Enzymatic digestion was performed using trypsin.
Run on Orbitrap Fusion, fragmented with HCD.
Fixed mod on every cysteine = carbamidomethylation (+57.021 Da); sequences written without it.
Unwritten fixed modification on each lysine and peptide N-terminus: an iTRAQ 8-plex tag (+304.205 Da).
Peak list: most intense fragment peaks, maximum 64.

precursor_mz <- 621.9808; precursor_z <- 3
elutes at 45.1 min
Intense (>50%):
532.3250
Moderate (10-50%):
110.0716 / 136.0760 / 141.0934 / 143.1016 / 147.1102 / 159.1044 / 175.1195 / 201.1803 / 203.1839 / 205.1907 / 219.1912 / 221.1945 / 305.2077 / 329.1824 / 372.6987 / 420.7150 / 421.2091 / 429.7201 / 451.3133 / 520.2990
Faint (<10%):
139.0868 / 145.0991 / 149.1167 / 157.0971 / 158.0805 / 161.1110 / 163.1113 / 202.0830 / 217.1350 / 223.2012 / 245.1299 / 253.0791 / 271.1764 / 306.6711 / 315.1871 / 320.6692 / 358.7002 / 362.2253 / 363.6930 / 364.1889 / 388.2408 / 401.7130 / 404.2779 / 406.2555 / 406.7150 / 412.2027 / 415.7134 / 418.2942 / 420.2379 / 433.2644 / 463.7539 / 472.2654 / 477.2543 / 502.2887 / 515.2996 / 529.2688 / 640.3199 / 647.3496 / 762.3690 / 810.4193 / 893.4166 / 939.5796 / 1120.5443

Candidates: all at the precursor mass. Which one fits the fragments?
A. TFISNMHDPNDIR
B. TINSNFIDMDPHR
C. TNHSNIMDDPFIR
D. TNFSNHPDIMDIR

It is C, TNHSNIMDDPFIR. Count of matched b and y ions: 2 for A, 2 for B, 11 for C and 5 for D.

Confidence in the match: 0.99
What each peak is: {"y1": 175.1195, "y4": 532.3250, "y5": 647.3496, "y6": 762.3690, "y7": 893.4166, "y9": 1120.5443, "b1": 406.2555, "b2": 520.2990, "b3²⁺": 329.1824, "b4²⁺": 372.6987, "b5²⁺": 429.7201, "y2-NH3": 271.1764, "y4-NH3": 515.2996, "b2-H2O": 502.2887, "b3-NH3²⁺": 320.6692, "b4-H2O²⁺": 363.6930, "b4-NH3²⁺": 364.1889, "b5-H2O²⁺": 420.7150, "b5-NH3²⁺": 421.2091, "b6-H2O²⁺": 477.2543, "internal SN": 202.0830, "internal IM-CO": 217.1350, "internal IM": 245.1299, "imm H": 110.0716}